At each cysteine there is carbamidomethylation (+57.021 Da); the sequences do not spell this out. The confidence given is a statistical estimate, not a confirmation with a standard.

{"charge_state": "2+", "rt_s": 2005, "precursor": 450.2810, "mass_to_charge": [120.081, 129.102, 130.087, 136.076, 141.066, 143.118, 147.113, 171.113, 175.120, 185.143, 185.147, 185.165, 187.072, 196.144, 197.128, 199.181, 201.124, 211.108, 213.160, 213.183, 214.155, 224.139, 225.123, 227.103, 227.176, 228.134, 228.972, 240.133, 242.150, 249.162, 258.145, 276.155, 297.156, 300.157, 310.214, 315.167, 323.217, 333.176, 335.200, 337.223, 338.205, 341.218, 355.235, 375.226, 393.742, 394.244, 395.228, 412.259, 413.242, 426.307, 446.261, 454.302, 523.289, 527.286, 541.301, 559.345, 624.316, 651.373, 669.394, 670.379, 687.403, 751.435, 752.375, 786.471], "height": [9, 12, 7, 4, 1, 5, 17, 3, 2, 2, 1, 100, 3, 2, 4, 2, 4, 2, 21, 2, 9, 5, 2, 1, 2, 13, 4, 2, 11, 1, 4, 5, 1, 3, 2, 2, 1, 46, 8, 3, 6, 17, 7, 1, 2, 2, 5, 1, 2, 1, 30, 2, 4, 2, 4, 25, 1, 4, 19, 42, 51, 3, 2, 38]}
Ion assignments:
mz,ion
129.102,y1-H2O
130.087,y1-NH3
143.118,internal IG-CO
147.113,y1
171.113,internal IG
185.165,a2
187.072,internal GE
199.181,internal LI-CO
213.160,b2
214.155,internal QL-CO
227.176,internal LI
228.134,internal VQ
242.150,internal QL
258.145,y2-H2O
276.155,y2
300.157,internal IGE
315.167,y3-H2O
333.176,y3
335.200,y6-H2O^2
341.218,b3
355.235,internal QLI
393.742,y7^2
413.242,internal LIGE
426.307,a4
446.261,y4
454.302,b4
559.345,y5
669.394,y6-H2O
670.379,y6-NH3
687.403,y6
786.471,y7
Possible sequences:
1) IVQLIGEK (99%)
Modifications: none
Chemical formula: C41H74N10O12
Theoretical neutral mass: 898.5488 Da
Mass error: -1.5 ppm
Cleavages seen: 7 of 7
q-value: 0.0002
Neutral mass: 898.547 Da

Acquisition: The sample: organism: Metallosphaera javensis; material: whole cells; treatment: none (host monoculture). The protease used was trypsin. The measurements used Orbitrap Exploris 480 as the mass spectrometer and HCD for fragmentation.